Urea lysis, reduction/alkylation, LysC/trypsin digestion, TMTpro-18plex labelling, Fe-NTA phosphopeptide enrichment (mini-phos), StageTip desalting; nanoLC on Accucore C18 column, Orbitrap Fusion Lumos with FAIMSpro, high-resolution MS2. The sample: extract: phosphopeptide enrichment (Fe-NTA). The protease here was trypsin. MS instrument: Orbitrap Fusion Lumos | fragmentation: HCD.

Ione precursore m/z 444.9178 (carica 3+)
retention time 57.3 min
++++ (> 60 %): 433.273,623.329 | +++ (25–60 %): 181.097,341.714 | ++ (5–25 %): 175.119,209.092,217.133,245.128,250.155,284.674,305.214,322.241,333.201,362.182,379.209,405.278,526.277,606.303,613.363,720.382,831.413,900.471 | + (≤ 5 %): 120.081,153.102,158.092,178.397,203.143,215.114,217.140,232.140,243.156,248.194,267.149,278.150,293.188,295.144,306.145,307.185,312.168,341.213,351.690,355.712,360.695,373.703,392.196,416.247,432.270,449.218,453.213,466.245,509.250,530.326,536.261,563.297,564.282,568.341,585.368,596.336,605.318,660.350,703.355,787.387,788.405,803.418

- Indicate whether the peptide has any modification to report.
  Yes, the following: a TMTpro tag on the N-terminus and dehydration on T3.

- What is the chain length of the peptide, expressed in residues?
  A total of 9 residues.

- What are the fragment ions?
  m/z 175.119: y1 +R
m/z 232.140: y2 +G
m/z 379.209: y3 +F
m/z 526.277: y4 +F
m/z 623.329: y5 +P
m/z 312.168: y5++
m/z 720.382: y6 +P
m/z 360.695: y6++
m/z 803.418: y7 +T[-18.0106]
m/z 900.471: y8 +P
m/z 433.273: b1 +[+304.2071]-Q
m/z 530.326: b2 +P
m/z 613.363: b3 +T[-18.0106]
m/z 158.092: y1-NH3
m/z 215.114: y2-NH3
m/z 362.182: y3-NH3
m/z 509.250: y4-NH3
m/z 606.303: y5-NH3
m/z 703.355: y6-NH3
m/z 596.336: b3-NH3
m/z 405.278: a1
m/z 585.368: a3
m/z 153.102: int(PT[-18.0106]-CO)
m/z 181.097: int(PT[-18.0106])
m/z 217.133: int(PF-CO)
m/z 245.128: int(PF)
m/z 267.149: int(FF-CO)
m/z 278.150: int(PT[-18.0106]P)
m/z 295.144: int(FF)
m/z 392.196: int(PFF)
m/z 449.218: int(PFFG)
m/z 120.081: F immonium
m/z 305.214: whole tag

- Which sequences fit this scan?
  #1 [+304.2071]-QPT[-18.0106]PPFFGR (confidence 90%)

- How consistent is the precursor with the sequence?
  The deviation from the calculated m/z of 444.9176 is +0.4 ppm.